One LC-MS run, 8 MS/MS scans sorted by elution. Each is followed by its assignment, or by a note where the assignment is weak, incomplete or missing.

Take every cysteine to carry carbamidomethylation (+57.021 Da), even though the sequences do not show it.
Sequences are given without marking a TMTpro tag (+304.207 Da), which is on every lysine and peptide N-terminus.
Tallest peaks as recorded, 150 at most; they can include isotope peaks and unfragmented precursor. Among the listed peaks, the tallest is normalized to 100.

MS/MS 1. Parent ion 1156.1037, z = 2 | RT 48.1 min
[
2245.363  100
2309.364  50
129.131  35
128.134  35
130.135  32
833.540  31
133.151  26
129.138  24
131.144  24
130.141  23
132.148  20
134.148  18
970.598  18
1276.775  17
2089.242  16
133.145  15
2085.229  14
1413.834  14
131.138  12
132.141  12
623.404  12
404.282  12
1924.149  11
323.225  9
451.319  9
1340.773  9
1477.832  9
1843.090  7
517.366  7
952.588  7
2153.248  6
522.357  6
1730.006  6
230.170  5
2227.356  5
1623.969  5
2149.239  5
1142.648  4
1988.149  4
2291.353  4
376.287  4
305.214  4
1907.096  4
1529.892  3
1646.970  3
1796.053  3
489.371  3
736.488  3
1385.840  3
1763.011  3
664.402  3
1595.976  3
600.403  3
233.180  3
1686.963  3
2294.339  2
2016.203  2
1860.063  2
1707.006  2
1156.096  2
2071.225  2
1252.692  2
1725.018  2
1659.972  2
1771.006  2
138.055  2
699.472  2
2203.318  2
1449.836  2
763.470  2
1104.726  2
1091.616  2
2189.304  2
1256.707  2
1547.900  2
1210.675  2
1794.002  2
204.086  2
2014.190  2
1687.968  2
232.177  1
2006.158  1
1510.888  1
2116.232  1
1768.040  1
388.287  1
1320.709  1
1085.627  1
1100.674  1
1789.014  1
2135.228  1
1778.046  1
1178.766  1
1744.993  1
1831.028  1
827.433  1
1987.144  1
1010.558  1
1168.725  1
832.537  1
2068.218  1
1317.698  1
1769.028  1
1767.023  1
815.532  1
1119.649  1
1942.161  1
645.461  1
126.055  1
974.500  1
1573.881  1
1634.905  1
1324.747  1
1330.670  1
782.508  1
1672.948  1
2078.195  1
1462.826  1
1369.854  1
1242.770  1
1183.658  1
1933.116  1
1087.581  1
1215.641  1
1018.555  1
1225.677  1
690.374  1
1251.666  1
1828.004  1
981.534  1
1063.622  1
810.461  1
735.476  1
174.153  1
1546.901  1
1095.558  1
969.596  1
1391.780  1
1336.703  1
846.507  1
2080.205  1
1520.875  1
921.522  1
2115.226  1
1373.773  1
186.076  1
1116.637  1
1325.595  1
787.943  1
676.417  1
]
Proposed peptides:
1. EQQHFLQDCQELK	0.60
Neutral mass: 2310.193 Da
Annotation: 451.319 (y1), 981.534 (y5), 690.374 (b3), 827.433 (b4), 974.500 (b5), 1087.581 (b6), 1215.641 (b7), 1330.670 (b8), 676.417 (y3-NH3), 1156.096 (prec²⁺), 305.214 (intact tag), 128.134 (reporter), 129.131 (reporter), 129.138 (reporter), 130.135 (reporter), 130.141 (reporter), 131.138 (reporter), 131.144 (reporter), 132.141 (reporter), 132.148 (reporter), 133.145 (reporter), 133.151 (reporter), 134.148 (reporter)

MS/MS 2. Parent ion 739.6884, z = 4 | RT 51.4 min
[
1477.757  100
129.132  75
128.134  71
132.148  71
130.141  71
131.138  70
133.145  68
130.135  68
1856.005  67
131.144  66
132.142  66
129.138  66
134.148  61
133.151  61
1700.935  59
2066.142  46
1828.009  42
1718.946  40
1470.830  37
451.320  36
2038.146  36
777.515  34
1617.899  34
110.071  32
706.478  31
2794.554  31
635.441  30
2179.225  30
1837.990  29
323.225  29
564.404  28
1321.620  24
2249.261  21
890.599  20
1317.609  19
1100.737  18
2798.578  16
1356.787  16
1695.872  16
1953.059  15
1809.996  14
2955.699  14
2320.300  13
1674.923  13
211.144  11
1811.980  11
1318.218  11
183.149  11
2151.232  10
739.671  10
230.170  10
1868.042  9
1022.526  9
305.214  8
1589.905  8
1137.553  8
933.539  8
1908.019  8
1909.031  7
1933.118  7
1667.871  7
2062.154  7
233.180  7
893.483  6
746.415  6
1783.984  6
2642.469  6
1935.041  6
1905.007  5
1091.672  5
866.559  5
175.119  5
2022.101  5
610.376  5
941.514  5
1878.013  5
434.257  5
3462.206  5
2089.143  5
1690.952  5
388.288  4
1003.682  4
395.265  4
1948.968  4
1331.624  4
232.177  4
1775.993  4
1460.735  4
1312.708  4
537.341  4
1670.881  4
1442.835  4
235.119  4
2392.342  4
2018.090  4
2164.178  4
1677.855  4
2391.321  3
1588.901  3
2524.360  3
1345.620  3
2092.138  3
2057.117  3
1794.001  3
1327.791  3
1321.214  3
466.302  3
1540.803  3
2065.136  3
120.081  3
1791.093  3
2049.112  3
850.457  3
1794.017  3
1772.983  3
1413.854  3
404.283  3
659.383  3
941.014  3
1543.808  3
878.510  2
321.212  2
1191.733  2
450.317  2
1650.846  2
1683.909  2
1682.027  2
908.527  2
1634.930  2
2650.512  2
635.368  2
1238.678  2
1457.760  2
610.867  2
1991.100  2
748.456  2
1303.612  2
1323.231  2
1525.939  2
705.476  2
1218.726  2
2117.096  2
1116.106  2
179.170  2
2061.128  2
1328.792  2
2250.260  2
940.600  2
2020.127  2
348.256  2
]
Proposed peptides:
1. EKPQQHNFTHPLLAAALK	0.99
Monoisotopic mass: 2954.7276 Da
Organism: Rattus norvegicus
Neutral mass: 2954.724 Da
Annotation: 451.320 (y1), 564.404 (y2), 635.441 (y3), 706.478 (y4), 777.515 (y5), 890.599 (y6), 1003.682 (y7), 1100.737 (y8), 434.257 (b1), 866.559 (b2), 1091.672 (b4), 1356.787 (b6), 1470.830 (b7), 1617.899 (b8), 1718.946 (b9), 1856.005 (b10), 1953.059 (b11), 2066.142 (b12), 2179.225 (b13), 1700.935 (b9-H2O), 1837.990 (b10-H2O), 1935.041 (b11-H2O), 2049.112 (b12-NH3), 1328.792 (a6), 1442.835 (a7), 1589.905 (a8), 1690.952 (a9), 1828.009 (a10), 2038.146 (a12), 2151.232 (a13), 183.149 (internal-PL-CO), 211.144 (internal-PL), 235.119 (internal-HP), 395.265 (internal-PLLA), 466.302 (internal-PLLAA), 537.341 (internal-PLLAAA), 110.071 (H immonium), 120.081 (F immonium), 305.214 (intact tag), 128.134 (reporter), 129.132 (reporter), 129.138 (reporter), 130.135 (reporter), 130.141 (reporter), 131.138 (reporter), 131.144 (reporter), 132.142 (reporter), 132.148 (reporter), 133.145 (reporter), 133.151 (reporter), 134.148 (reporter)

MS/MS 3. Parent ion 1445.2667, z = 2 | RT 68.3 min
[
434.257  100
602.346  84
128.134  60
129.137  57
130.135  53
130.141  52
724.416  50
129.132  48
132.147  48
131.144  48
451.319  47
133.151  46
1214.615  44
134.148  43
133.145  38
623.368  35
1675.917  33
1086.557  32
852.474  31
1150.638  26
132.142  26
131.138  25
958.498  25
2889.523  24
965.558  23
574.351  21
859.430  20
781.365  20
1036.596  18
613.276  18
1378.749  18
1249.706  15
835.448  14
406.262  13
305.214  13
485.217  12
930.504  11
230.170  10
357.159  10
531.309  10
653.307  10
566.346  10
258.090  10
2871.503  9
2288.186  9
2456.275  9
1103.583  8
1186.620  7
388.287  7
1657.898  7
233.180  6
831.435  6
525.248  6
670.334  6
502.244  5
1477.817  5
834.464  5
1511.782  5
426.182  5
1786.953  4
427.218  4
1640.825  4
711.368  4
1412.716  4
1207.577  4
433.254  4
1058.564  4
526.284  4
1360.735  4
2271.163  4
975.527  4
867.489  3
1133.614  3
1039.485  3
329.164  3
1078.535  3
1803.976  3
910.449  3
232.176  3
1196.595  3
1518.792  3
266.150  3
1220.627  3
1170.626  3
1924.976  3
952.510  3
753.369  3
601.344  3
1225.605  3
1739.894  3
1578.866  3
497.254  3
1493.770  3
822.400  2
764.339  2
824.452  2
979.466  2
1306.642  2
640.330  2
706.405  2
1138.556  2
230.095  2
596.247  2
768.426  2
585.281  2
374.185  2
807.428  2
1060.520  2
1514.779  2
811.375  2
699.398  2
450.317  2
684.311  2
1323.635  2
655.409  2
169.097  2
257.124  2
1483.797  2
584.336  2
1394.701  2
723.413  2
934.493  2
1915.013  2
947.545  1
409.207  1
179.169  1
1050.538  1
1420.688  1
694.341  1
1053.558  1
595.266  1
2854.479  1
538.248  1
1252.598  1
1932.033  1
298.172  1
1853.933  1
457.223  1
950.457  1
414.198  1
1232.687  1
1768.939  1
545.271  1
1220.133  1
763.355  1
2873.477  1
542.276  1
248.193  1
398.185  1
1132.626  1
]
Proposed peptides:
1. EPAPCVQQPTVEVNALQTGDK	0.99
Monoisotopic mass: 2888.5199 Da
Organism: Rattus norvegicus
Neutral mass: 2888.519 Da
Annotation: 451.319 (y1), 566.346 (y2), 623.368 (y3), 724.416 (y4), 852.474 (y5), 965.558 (y6), 1036.596 (y7), 1150.638 (y8), 1249.706 (y9), 1378.749 (y10), 1477.817 (y11), 1578.866 (y12), 1675.917 (y13), 1803.976 (y14), 1932.033 (y15), 2288.186 (y18), 2456.275 (y20), 434.257 (b1), 531.309 (b2), 602.346 (b3), 699.398 (b4), 859.430 (b5), 958.498 (b6), 1086.557 (b7), 1214.615 (b8), 1412.716 (b10), 1511.782 (b11), 1640.825 (b12), 1739.894 (b13), 1853.933 (b14), 1924.976 (b15), 706.405 (y4-H2O), 834.464 (y5-H2O), 835.448 (y5-NH3), 947.545 (y6-H2O), 1132.626 (y8-H2O), 1133.614 (y8-NH3), 1232.687 (y9-NH3), 1360.735 (y10-H2O), 1657.898 (y13-H2O), 1786.953 (y14-NH3), 1915.013 (y15-NH3), 2271.163 (y18-NH3), 1220.133 (y20-NH3²⁺), 584.336 (b3-H2O), 1196.595 (b8-H2O), 1394.701 (b10-H2O), 1493.770 (b11-H2O), 406.262 (a1), 574.351 (a3), 831.435 (a5), 930.504 (a6), 1058.564 (a7), 1186.620 (a8), 1483.797 (a11), 2889.523 (prec), 169.097 (internal-PA), 230.095 (internal-PC-CO), 257.124 (internal-QQ), 258.090 (internal-PC), 266.150 (internal-PAP), 357.159 (internal-PCV), 414.198 (internal-EVNA), 426.182 (internal-PAPC), 427.218 (internal-PTVE), 485.217 (internal-PCVQ), 525.248 (internal-PAPCV), 526.284 (internal-PTVEV), 613.276 (internal-PCVQQ), 640.330 (internal-PTVEVN), 653.307 (internal-PAPCVQ), 305.214 (intact tag), 128.134 (reporter), 129.132 (reporter), 129.137 (reporter), 130.135 (reporter), 130.141 (reporter), 131.138 (reporter), 131.144 (reporter), 132.142 (reporter), 132.147 (reporter), 133.145 (reporter), 133.151 (reporter), 134.148 (reporter), 1220.627 (y20-NH3²⁺ isotope)

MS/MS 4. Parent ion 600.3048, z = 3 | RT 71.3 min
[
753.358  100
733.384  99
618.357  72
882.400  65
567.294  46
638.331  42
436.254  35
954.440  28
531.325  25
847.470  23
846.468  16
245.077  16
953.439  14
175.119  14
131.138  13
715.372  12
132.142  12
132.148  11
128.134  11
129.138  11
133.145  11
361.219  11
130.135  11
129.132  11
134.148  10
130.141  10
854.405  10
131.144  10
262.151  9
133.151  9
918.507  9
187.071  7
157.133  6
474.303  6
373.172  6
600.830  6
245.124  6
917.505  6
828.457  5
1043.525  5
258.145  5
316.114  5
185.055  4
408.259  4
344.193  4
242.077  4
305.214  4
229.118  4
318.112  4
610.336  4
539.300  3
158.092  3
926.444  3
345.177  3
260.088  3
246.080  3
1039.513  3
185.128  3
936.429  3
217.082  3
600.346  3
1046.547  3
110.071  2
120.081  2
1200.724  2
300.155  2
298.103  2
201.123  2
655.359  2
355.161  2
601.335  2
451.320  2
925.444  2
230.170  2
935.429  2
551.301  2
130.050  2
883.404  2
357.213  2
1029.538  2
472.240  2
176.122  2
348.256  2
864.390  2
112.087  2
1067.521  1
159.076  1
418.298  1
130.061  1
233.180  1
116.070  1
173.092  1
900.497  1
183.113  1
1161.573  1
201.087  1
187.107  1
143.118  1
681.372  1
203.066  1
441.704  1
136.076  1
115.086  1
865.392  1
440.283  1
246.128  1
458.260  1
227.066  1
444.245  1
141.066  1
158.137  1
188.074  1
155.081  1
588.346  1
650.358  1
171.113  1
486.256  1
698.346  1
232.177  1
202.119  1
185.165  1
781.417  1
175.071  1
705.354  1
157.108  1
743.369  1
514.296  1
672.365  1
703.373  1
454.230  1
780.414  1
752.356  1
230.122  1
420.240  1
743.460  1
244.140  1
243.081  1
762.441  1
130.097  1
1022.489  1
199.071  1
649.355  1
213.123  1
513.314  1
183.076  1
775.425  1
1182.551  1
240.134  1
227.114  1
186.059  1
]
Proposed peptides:
1. MMADEALDSGLVSR	0.99
Monoisotopic mass: 1797.8926 Da
Organism: Rattus norvegicus
Neutral mass: 1797.893 Da
Annotation: 175.119 (y1), 262.151 (y2), 361.219 (y3), 474.303 (y4), 531.325 (y5), 618.357 (y6), 733.384 (y7), 846.468 (y8), 917.505 (y9), 1046.547 (y10), 1161.573 (y11), 436.254 (b1), 567.294 (b2), 638.331 (b3), 753.358 (b4), 882.400 (b5), 953.439 (b6), 157.108 (y1-H2O), 158.092 (y1-NH3), 244.140 (y2-H2O), 245.124 (y2-NH3), 344.193 (y3-NH3), 513.314 (y5-H2O), 514.296 (y5-NH3), 715.372 (y7-H2O), 828.457 (y8-H2O), 864.390 (b5-H2O), 935.429 (b6-H2O), 408.259 (a1), 539.300 (a2), 610.336 (a3), 854.405 (a5), 925.444 (a6), 143.118 (internal-GL-CO), 157.133 (internal-AL-CO), 159.076 (internal-AD-CO), 171.113 (internal-GL), 173.092 (internal-EA-CO), 175.071 (internal-DS-CO), 183.076 (internal-EA-H2O), 185.055 (internal-DS-H2O), 185.128 (internal-AL), 187.071 (internal-AD), 187.107 (internal-VS), 201.087 (internal-EA), 201.123 (internal-LD-CO), 203.066 (internal-DS), 217.082 (internal-DE-CO), 227.066 (internal-DE-H2O), 229.118 (internal-LD), 240.134 (internal-SGL-H2O), 242.077 (internal-DSG-H2O), 245.077 (internal-DE), 258.145 (internal-SGL), 260.088 (internal-DSG), 298.103 (internal-ADE-H2O), 300.155 (internal-ALD), 316.114 (internal-ADE), 318.112 (internal-MAD), 357.213 (internal-SGLV), 373.172 (internal-LDSG), 112.087 (R-NH3 immonium), 305.214 (intact tag), 128.134 (reporter), 129.132 (reporter), 129.138 (reporter), 130.135 (reporter), 130.141 (reporter), 131.138 (reporter), 131.144 (reporter), 132.142 (reporter), 132.148 (reporter), 133.145 (reporter), 133.151 (reporter), 134.148 (reporter), 158.137 (internal-AL-CO isotope), 176.122 (y1 isotope), 186.059 (internal-DS-H2O isotope), 188.074 (internal-AD isotope), 230.122 (internal-LD isotope), 243.081 (internal-DSG-H2O isotope), 246.080 (internal-DE isotope), 246.128 (y2-NH3 isotope), 865.392 (b5-H2O isotope), 883.404 (b5 isotope)

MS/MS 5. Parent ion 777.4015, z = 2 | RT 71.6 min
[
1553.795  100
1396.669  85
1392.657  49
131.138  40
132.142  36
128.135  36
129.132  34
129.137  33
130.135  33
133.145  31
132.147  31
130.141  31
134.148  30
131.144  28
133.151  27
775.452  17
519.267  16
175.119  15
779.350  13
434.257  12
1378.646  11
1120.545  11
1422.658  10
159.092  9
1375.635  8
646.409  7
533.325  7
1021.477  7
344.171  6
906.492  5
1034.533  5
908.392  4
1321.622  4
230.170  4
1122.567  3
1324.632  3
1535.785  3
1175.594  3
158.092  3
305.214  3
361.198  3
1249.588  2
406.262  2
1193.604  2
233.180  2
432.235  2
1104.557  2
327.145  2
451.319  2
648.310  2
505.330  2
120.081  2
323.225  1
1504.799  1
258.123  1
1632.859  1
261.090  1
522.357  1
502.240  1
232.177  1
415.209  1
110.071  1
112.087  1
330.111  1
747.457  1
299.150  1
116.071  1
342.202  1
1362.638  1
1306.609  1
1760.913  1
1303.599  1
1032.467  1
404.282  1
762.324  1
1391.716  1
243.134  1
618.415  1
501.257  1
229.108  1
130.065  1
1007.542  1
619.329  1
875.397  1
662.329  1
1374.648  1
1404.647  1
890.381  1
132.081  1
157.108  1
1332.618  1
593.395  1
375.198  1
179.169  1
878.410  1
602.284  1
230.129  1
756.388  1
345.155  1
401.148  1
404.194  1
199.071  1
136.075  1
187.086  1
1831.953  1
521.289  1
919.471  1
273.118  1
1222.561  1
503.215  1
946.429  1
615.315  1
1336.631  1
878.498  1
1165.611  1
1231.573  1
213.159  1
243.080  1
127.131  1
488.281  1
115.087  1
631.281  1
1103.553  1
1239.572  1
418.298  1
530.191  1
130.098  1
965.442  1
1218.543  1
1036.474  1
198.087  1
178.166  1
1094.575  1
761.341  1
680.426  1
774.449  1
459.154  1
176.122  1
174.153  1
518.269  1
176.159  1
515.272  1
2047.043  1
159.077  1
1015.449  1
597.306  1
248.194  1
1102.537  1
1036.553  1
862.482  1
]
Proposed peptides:
1. EVLEMESAWR	0.99
Monoisotopic mass: 1552.7880 Da
Organism: Rattus norvegicus
Neutral mass: 1552.788 Da
Annotation: 175.119 (y1), 361.198 (y2), 432.235 (y3), 519.267 (y4), 648.310 (y5), 779.350 (y6), 908.392 (y7), 1021.477 (y8), 1120.545 (y9), 434.257 (b1), 533.325 (b2), 646.409 (b3), 775.452 (b4), 906.492 (b5), 1122.567 (b7), 1193.604 (b8), 157.108 (y1-H2O), 158.092 (y1-NH3), 344.171 (y2-NH3), 415.209 (y3-NH3), 501.257 (y4-H2O), 502.240 (y4-NH3), 631.281 (y5-NH3), 761.341 (y6-H2O), 762.324 (y6-NH3), 890.381 (y7-H2O), 1102.537 (y9-H2O), 1104.557 (b7-H2O), 1175.594 (b8-H2O), 406.262 (a1), 505.330 (a2), 618.415 (a3), 747.457 (a4), 878.498 (a5), 1094.575 (a7), 1165.611 (a8), 1553.795 (prec), 327.145 (internal-SAW-H2O), 342.202 (internal-VLE), 345.155 (internal-SAW), 503.215 (internal-LEME), 112.087 (R-NH3 immonium), 159.092 (W immonium), 305.214 (intact tag), 127.131 (reporter), 128.135 (reporter), 129.132 (reporter), 129.137 (reporter), 130.135 (reporter), 130.141 (reporter), 131.138 (reporter), 131.144 (reporter), 132.142 (reporter), 132.147 (reporter), 133.145 (reporter), 133.151 (reporter), 134.148 (reporter), 176.122 (y1 isotope)

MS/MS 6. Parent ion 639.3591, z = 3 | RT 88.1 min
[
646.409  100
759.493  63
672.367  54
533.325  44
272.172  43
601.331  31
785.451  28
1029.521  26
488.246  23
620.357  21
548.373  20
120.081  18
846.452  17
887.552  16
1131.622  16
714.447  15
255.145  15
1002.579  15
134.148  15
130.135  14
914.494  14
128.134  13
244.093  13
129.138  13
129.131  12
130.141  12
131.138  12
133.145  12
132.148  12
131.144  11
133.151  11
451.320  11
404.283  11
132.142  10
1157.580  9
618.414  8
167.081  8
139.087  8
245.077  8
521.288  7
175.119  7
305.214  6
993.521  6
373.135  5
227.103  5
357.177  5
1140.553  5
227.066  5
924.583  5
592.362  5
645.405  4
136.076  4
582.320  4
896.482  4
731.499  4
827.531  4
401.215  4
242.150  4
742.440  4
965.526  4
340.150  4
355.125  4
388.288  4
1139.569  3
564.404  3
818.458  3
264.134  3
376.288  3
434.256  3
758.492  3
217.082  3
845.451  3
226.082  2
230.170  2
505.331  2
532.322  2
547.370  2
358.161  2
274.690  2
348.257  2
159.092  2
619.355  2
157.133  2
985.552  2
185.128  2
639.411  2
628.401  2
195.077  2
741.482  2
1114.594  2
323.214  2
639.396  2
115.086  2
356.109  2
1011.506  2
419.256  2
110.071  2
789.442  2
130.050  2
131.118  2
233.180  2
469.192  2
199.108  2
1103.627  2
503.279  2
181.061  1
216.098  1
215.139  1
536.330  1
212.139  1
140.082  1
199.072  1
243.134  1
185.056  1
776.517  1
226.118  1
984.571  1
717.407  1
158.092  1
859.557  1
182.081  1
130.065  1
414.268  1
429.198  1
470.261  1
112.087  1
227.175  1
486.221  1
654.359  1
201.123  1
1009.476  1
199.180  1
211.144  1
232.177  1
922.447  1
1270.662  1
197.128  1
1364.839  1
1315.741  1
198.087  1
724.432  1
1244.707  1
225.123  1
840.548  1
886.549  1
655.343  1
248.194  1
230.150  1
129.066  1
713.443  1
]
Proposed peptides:
1. VELLQDELALSEPR	0.99
Monoisotopic mass: 1915.0587 Da
Neutral mass: 1915.055 Da
Annotation: 175.119 (y1), 272.172 (y2), 401.215 (y3), 488.246 (y4), 601.331 (y5), 672.367 (y6), 785.451 (y7), 914.494 (y8), 1029.521 (y9), 1157.580 (y10), 1270.662 (y11), 404.283 (b1), 533.325 (b2), 646.409 (b3), 759.493 (b4), 887.552 (b5), 1002.579 (b6), 1131.622 (b7), 1244.707 (b8), 1315.741 (b9), 158.092 (y1-NH3), 255.145 (y2-NH3), 654.359 (y6-H2O), 655.343 (y6-NH3), 896.482 (y8-H2O), 1011.506 (y9-H2O), 1139.569 (y10-H2O), 1140.553 (y10-NH3), 628.401 (b3-H2O), 741.482 (b4-H2O), 984.571 (b6-H2O), 985.552 (b6-NH3), 1114.594 (b7-NH3), 376.288 (a1), 505.331 (a2), 618.414 (a3), 731.499 (a4), 859.557 (a5), 1103.627 (a7), 157.133 (internal-LA-CO), 185.128 (internal-LA), 199.072 (internal-SE-H2O), 199.108 (internal-EP-CO), 199.180 (internal-LL-CO), 201.123 (internal-LS), 215.139 (internal-EL-CO), 216.098 (internal-QD-CO), 217.082 (internal-SE), 225.123 (internal-EL-H2O), 227.066 (internal-DE-H2O), 227.103 (internal-EP), 227.175 (internal-LL), 242.150 (internal-LQ), 243.134 (internal-EL), 244.093 (internal-QD), 245.077 (internal-DE), 340.150 (internal-DEL-H2O), 355.125 (internal-QDE-H2O), 357.177 (internal-LQD), 358.161 (internal-DEL), 373.135 (internal-QDE), 429.198 (internal-DELA), 470.261 (internal-LLQD), 486.221 (internal-LQDE), 112.087 (R-NH3 immonium), 305.214 (intact tag), 128.134 (reporter), 129.131 (reporter), 129.138 (reporter), 130.135 (reporter), 130.141 (reporter), 131.138 (reporter), 131.144 (reporter), 132.142 (reporter), 132.148 (reporter), 133.145 (reporter), 133.151 (reporter), 134.148 (reporter)

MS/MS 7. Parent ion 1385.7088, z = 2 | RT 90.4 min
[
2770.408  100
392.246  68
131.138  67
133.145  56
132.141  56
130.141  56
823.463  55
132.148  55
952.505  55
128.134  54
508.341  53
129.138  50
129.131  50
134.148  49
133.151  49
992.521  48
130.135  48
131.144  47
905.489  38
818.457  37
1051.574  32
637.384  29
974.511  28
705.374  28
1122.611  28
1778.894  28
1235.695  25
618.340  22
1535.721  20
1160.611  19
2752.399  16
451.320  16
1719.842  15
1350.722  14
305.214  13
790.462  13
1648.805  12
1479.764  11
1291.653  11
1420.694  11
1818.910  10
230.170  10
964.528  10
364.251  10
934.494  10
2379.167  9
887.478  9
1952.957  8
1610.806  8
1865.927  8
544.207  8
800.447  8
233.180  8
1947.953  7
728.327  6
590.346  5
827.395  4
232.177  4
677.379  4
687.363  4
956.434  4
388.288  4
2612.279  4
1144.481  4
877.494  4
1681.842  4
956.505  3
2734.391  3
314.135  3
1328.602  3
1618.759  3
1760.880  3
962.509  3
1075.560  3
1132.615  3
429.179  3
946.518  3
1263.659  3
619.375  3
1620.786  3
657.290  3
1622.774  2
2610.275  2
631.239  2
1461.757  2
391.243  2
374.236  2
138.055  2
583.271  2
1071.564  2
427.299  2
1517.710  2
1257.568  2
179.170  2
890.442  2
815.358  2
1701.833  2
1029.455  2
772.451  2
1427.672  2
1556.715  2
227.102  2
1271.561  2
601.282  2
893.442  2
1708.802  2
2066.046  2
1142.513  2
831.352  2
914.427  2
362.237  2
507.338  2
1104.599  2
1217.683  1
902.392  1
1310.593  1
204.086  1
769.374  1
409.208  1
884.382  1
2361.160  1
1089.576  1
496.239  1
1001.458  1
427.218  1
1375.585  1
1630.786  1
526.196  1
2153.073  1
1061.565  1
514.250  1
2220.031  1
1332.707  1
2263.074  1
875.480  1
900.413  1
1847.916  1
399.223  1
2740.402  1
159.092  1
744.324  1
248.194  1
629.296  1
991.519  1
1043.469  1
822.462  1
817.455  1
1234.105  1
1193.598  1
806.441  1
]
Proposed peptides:
1. SPESLSSPAMEDLAVEWEGK	0.99
Monoisotopic mass: 2769.4028 Da
Neutral mass: 2769.403 Da
Annotation: 451.320 (y1), 508.341 (y2), 637.384 (y3), 823.463 (y4), 952.505 (y5), 1051.574 (y6), 1122.611 (y7), 1235.695 (y8), 1350.722 (y9), 1479.764 (y10), 1610.806 (y11), 1681.842 (y12), 1778.894 (y13), 1865.927 (y14), 1952.957 (y15), 2066.046 (y16), 2153.073 (y17), 2379.167 (y19), 392.246 (b1), 618.340 (b3), 705.374 (b4), 818.457 (b5), 905.489 (b6), 992.521 (b7), 1089.576 (b8), 1160.611 (b9), 1291.653 (b10), 1420.694 (b11), 1535.721 (b12), 1648.805 (b13), 1719.842 (b14), 1818.910 (b15), 1947.953 (b16), 2263.074 (b18), 619.375 (y3-H2O), 806.441 (y4-NH3), 934.494 (y5-H2O), 1104.599 (y7-H2O), 1217.683 (y8-H2O), 1332.707 (y9-H2O), 1461.757 (y10-H2O), 1760.880 (y13-H2O), 1847.916 (y14-H2O), 2361.160 (y19-H2O), 687.363 (b4-H2O), 800.447 (b5-H2O), 887.478 (b6-H2O), 974.511 (b7-H2O), 1071.564 (b8-H2O), 1517.710 (b12-H2O), 1630.786 (b13-H2O), 1701.833 (b14-H2O), 364.251 (a1), 590.346 (a3), 677.379 (a4), 790.462 (a5), 877.494 (a6), 964.528 (a7), 1132.615 (a9), 1263.659 (a10), 2770.408 (prec), 227.102 (internal-PE), 314.135 (internal-PES), 399.223 (internal-DLAV), 427.218 (internal-PESL), 429.179 (internal-PAME), 514.250 (internal-PESLS), 544.207 (internal-PAMED), 601.282 (internal-PESLSS), 657.290 (internal-PAMEDL), 159.092 (W immonium), 305.214 (intact tag), 128.134 (reporter), 129.131 (reporter), 129.138 (reporter), 130.135 (reporter), 130.141 (reporter), 131.138 (reporter), 131.144 (reporter), 132.141 (reporter), 132.148 (reporter), 133.145 (reporter), 133.151 (reporter), 134.148 (reporter)

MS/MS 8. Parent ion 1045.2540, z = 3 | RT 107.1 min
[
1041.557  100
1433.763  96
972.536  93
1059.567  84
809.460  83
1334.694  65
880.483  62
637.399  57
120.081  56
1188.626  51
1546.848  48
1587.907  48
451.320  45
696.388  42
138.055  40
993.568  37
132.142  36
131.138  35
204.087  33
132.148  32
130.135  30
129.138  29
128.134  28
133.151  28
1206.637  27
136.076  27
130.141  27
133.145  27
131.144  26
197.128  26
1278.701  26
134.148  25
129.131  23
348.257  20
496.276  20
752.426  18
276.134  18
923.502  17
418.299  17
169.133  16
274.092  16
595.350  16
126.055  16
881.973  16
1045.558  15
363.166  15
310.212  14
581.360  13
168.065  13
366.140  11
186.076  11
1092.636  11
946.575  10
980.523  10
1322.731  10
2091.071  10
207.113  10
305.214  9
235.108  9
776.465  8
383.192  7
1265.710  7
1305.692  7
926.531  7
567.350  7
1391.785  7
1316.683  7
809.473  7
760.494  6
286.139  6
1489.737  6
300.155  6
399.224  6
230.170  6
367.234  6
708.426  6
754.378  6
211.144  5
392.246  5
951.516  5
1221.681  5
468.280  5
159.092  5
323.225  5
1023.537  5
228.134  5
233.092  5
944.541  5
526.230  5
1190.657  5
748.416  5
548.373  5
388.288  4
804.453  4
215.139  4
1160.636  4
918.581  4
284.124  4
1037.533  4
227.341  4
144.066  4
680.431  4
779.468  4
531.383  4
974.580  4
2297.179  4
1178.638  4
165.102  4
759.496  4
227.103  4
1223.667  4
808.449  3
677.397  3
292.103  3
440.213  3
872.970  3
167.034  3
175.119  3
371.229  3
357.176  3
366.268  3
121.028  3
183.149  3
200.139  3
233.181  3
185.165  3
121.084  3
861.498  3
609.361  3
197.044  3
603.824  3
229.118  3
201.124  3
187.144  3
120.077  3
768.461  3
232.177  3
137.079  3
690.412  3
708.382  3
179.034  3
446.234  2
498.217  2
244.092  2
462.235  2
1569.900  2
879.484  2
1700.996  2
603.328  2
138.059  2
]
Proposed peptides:
1. LYDLYSFQVIPVIGEVIAGDWK	0.99
Monoisotopic mass: 3132.7397 Da
Organism: Rattus norvegicus
Neutral mass: 3132.740 Da
Annotation: 451.320 (y1), 637.399 (y2), 752.426 (y3), 880.483 (y5), 993.568 (y6), 1092.636 (y7), 1221.681 (y8), 1278.701 (y9), 1391.785 (y10), 1587.907 (y12), 1700.996 (y13), 418.299 (b1), 581.360 (b2), 696.388 (b3), 809.473 (b4), 972.536 (b5), 1059.567 (b6), 1206.637 (b7), 1334.694 (b8), 1433.763 (b9), 1546.848 (b10), 1569.900 (y12-H2O), 1041.557 (b6-H2O), 1188.626 (b7-H2O), 1316.683 (b8-H2O), 944.541 (a5), 1178.638 (a7), 169.133 (internal-PV-CO), 183.149 (internal-IP-CO), 197.128 (internal-PV), 200.139 (internal-QV-CO), 201.124 (internal-DL-CO), 207.113 (internal-SF-CO), 211.144 (internal-IP), 228.134 (internal-QV), 229.118 (internal-DL), 235.108 (internal-SF), 244.092 (internal-AGD), 276.134 (internal-FQ), 286.139 (internal-GEV), 300.155 (internal-IGE), 310.212 (internal-VIP), 357.176 (internal-IAGD), 363.166 (internal-SFQ), 367.234 (internal-PVIG), 399.224 (internal-VIGE), 462.235 (internal-SFQV), 496.276 (internal-PVIGE), 526.230 (internal-YSFQ), 120.081 (F immonium), 136.076 (Y immonium), 159.092 (W immonium), 305.214 (intact tag), 128.134 (reporter), 129.131 (reporter), 129.138 (reporter), 130.135 (reporter), 130.141 (reporter), 131.138 (reporter), 131.144 (reporter), 132.142 (reporter), 132.148 (reporter), 133.145 (reporter), 133.151 (reporter), 134.148 (reporter), 121.084 (F immonium isotope), 137.079 (Y immonium isotope)

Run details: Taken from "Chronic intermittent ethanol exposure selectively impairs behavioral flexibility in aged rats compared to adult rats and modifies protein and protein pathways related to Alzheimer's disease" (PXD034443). Sampled organism(s): Rattus norvegicus. Conditions of this sample: material: hippocampus; time: aged (70 weeks old at start); tmt mix: ethanol gavage and water gavage rats; fraction: 18. The peptides result from digestion with trypsin. MS instrument: Q Exactive HF.